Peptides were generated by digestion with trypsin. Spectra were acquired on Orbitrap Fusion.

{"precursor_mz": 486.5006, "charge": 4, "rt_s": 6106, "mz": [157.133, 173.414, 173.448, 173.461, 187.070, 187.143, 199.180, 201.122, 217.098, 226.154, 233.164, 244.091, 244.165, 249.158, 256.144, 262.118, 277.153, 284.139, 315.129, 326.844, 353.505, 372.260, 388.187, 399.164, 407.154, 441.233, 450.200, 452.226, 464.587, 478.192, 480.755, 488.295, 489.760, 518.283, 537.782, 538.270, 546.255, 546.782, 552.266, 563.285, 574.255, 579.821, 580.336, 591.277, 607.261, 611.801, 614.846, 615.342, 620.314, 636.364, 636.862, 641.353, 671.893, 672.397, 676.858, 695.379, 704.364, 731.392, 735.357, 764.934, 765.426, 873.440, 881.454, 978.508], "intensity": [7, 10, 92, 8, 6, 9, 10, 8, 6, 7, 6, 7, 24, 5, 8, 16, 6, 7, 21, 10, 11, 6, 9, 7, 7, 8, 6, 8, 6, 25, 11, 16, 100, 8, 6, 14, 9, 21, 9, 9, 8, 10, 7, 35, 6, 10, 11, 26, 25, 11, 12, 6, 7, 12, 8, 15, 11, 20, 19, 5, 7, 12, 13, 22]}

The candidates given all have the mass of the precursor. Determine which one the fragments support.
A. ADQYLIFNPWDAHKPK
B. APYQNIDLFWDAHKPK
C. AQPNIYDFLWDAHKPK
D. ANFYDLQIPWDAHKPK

A, that is, ADQYLIFNPWDAHKPK.

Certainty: very high, 99%
Ions assigned:
mz,ion
244.17,y2
372.26,y3
695.38,y6
881.45,y7
441.23,y7++
978.51,y8
489.76,y8++
326.84,y8+++
546.78,y9++
620.31,y10++
676.86,y11++
187.07,b2
315.13,b3
478.19,b4
591.28,b5
704.36,b6
226.15,y2-H2O
480.76,y8-H2O++
537.78,y9-H2O++
538.27,y9-NH3++
611.80,y10-NH3++
574.26,b5-NH3
450.20,a4
563.29,a5
244.09,internal DQ
249.16,internal YL-CO
256.14,internal PW-CO
262.12,internal FN
277.15,internal YL
284.14,internal PW
399.16,internal PWD
407.15,internal DQY
452.23,internal DAHK
607.26,internal PWDAH
735.36,internal PWDAHK